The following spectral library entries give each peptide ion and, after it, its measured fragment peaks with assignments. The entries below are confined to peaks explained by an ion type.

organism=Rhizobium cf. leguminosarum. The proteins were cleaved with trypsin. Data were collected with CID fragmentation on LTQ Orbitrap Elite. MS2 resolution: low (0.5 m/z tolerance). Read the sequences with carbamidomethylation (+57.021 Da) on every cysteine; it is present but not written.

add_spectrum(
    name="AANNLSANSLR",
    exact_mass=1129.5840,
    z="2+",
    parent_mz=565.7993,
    moz=np.array([174.9,288.0,354.0,371.0,375.1,467.2,468.2,484.2,485.2,489.2,494.7,530.2,554.1,557.1,560.2,625.2,630.3,647.3,648.3,739.3,756.3,760.4,761.4,826.3,874.5,875.4,939.5,956.5]),
    rel_int=np.array([0.116,0.052,0.071,0.066,0.102,0.276,0.050,0.366,0.061,0.157,0.209,0.028,0.073,0.504,0.183,0.055,0.054,1.000,0.248,0.044,0.031,0.192,0.043,0.033,0.083,0.044,0.037,0.039]),
    ann=["y1","y2","b4-NH3","b4","y3","b5-NH3","b5-NH3 13C","b5","b5 13C","y4","y9 2+","y10 2+","b6-NH3","parent-H2O 2+","y5","b7-NH3","y6-NH3","y6","y6 13C","b8-NH3","b8","y7","y7 13C","b9-NH3","y8","y8 13C","b10-NH3","b10"]
)
Assignment confidence: 99%

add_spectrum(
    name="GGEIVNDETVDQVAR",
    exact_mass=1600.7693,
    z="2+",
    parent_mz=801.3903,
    moz=np.array([243.8,245.9,329.0,345.0,357.0,428.1,438.0,456.0,457.0,473.1,553.0,588.2,589.1,668.1,679.7,685.2,686.2,687.2,688.3,788.3,789.2,898.3,915.3,917.4,918.4,996.4,1014.4,1032.4,1033.3,1128.5,1129.4,1130.3,1146.4,1147.4,1228.5,1245.5,1246.5,1257.4,1258.4,1338.4,1339.5,1356.5,1357.5,1410.6,1427.6]),
    rel_int=np.array([0.084,0.085,0.076,0.105,0.140,0.067,0.067,0.207,0.049,0.208,0.094,0.753,0.169,0.111,0.114,0.150,0.073,0.301,0.118,0.406,0.081,0.095,0.108,0.324,0.081,0.166,0.253,0.410,0.167,0.075,0.207,0.093,1.000,0.502,0.043,0.441,0.260,0.079,0.046,0.049,0.079,0.176,0.071,0.056,0.089]),
    ann=["b3","y2","a4","y3","b4","a5","b5-H2O","b5","b5 13C","y4","b6-NH3","y5","y5 13C","b7-NH3","y12 2+","b7","b7 13C","y6","y6 13C","y7","y7 13C","b9-NH3","b9","y8","y8 13C","b10-H2O","b10","y9","y9 13C","y10-H2O","b11","b11 13C","y10","y10 13C","y11-NH3","y11","y11 13C","b12","b12 13C","b13-H2O","b13-NH3","b13","b13 13C","b14-NH3","b14"]
)
Assignment confidence: 99%

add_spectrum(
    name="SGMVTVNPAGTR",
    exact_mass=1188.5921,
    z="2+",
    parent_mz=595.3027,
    moz=np.array([275.8,333.0,347.0,375.0,457.5,458.0,476.0,477.0,501.1,502.1,523.1,557.1,558.0,575.2,576.1,586.1,615.2,616.2,671.2,689.1,714.2,715.2,797.3,798.3,815.2,816.2,857.2,914.3,915.3]),
    rel_int=np.array([0.257,0.097,0.108,0.239,0.146,0.204,0.169,0.036,0.407,0.089,0.115,0.352,0.067,0.180,0.058,0.448,0.820,0.168,0.092,0.107,0.437,0.110,0.029,0.035,1.000,0.301,0.032,0.131,0.062]),
    ann=["b3","y3","a4","b4","y9 2+","b5-H2O","b5","b5 13C","y5","y5 13C","y10 2+","b6-H2O","b6-H2O 13C","b6","b6 13C","parent-H2O 2+","y6","y6 13C","b7-H2O","b7","y7","y7 13C","y8-H2O","y8-NH3","y8","y8 13C","b9","y9","y9 13C"]
)
Assignment confidence: 99%

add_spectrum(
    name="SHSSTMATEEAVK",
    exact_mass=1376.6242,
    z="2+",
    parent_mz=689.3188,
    moz=np.array([224.9,245.9,293.9,312.0,317.0,429.1,446.2,500.1,613.1,631.1,645.7,676.2,680.3,702.3,747.4,748.4,803.1,878.3,879.3,932.1,979.3,1061.3,1066.5,1067.5,1132.4,1133.5,1135.4,1136.5,1153.5,1154.5,1231.6,1232.5]),
    rel_int=np.array([0.405,0.071,0.190,0.153,0.047,0.061,0.071,0.040,0.071,0.058,0.099,0.119,1.000,0.079,0.178,0.047,0.046,0.152,0.053,0.062,0.131,0.046,0.479,0.306,0.061,0.041,0.150,0.085,0.935,0.446,0.112,0.060]),
    ann=["b2","y2","b3-H2O","b3","y3","y4-NH3","y4","b5","b6-H2O","b6","y12 2+","y6","parent-H2O 2+","b7","y7","y7 13C","b8","y8","y8 13C","b9","y9","b10","y10","y10 13C","b11","b11 13C","y11-H2O","y11-H2O 13C","y11","y11 13C","b12","b12 13C"]
)
Assignment confidence: 99%